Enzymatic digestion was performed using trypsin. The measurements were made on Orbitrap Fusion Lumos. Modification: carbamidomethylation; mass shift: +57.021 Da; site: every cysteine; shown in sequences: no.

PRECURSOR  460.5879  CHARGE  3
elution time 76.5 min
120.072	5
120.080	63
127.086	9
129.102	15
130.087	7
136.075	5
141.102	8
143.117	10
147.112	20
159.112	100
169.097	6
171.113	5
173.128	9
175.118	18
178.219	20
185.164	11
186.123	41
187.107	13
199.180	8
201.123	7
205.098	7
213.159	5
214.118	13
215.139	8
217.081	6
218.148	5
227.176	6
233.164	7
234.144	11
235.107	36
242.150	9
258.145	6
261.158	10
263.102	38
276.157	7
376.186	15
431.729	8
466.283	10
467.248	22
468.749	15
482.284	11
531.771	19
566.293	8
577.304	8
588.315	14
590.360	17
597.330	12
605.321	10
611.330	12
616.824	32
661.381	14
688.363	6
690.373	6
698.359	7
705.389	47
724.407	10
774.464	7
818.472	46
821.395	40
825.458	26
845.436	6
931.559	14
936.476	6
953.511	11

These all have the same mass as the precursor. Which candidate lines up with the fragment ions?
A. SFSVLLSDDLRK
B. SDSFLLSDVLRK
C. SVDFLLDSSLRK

C, namely SVDFLLDSSLRK.

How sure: 0.99
Peak annotations: 120.08 (imm. F) | 129.10 (y1-H2O) | 130.09 (y1-NH3) | 147.11 (y1) | 159.11 (a2) | 169.10 (b2-H2O) | 187.11 (b2) | 376.19 (int. DFL) | 466.28 (y8++) | 590.36 (y5) | 597.33 (y10++) | 688.36 (y6-NH3) | 705.39 (y6) | 818.47 (y7) | 931.56 (y8)